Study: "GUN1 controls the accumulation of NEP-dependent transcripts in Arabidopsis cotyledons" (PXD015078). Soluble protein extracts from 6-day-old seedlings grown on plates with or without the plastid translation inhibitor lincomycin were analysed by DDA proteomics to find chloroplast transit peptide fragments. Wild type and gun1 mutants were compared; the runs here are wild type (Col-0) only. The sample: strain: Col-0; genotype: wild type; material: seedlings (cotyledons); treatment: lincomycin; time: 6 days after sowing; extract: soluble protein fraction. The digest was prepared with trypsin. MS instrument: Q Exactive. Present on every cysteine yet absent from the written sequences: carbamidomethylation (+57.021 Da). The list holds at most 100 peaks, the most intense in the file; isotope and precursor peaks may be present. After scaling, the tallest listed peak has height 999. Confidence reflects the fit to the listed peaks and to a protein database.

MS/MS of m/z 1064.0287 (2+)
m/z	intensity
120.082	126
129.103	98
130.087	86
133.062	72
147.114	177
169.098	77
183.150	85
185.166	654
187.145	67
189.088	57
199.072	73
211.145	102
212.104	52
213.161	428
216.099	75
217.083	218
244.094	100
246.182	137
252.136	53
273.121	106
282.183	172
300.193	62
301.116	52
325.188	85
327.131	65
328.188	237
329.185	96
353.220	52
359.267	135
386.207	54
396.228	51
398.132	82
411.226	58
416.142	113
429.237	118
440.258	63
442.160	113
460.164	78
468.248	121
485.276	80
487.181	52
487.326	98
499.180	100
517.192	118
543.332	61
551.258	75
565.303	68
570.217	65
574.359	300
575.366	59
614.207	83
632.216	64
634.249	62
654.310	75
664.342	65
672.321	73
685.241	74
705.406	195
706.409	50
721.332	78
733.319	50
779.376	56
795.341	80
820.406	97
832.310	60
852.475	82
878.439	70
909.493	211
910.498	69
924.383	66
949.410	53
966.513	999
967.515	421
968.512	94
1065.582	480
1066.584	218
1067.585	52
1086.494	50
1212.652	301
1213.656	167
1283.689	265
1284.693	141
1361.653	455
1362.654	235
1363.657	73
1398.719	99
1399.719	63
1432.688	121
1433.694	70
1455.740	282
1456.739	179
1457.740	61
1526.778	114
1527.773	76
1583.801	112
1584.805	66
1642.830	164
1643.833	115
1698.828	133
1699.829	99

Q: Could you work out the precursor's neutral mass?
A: 2126.043 Da, found by subtracting 1.00728 from the m/z and multiplying the difference by 2.

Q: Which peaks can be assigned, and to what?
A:
mz,ion
120.08,F immonium
129.10,y(1)-H2O
130.09,y(1)-NH3
147.11,y(1)
185.17,a(2)
189.09,int DT-CO
199.07,int DT-H2O
213.16,b(2)
216.10,int SQ
217.08,int DT
244.09,int N[Deamidated]GA
246.18,y(2)
300.19,a(3)
301.12,int N[Deamidated]GAG
328.19,b(3)
329.19,int SQL
359.27,y(3)
411.23,b(4)-H2O
429.24,b(4)
487.33,y(4)
574.36,y(5)
575.37,y(5) M+1
654.31,b(7)-H2O
672.32,b(7)
705.41,y(6)
706.41,y(6) M+1
852.48,y(7)
909.49,y(8)
910.50,y(8) M+1
966.51,y(9)
967.52,y(9) M+1
968.51,y(9) M+2
1212.65,y(11)
1213.66,y(11) M+1
1283.69,y(12)
1284.69,y(12) M+1
1398.72,y(13)
1399.72,y(13) M+1
1455.74,y(14)
1456.74,y(14) M+1
1457.74,y(14) M+2
1526.78,y(15)
1527.77,y(15) M+1
1583.80,y(16)
1584.81,y(16) M+1
1698.83,y(17)
1699.83,y(17) M+1

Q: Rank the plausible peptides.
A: LVDTN[Deamidated]GAGDAFVGGFMSQLVK 99%

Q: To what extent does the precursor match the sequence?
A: Taking 1064.0250 as the calculated m/z, the error equals +3.5 ppm.

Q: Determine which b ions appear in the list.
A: b2, b3, b4 and b7.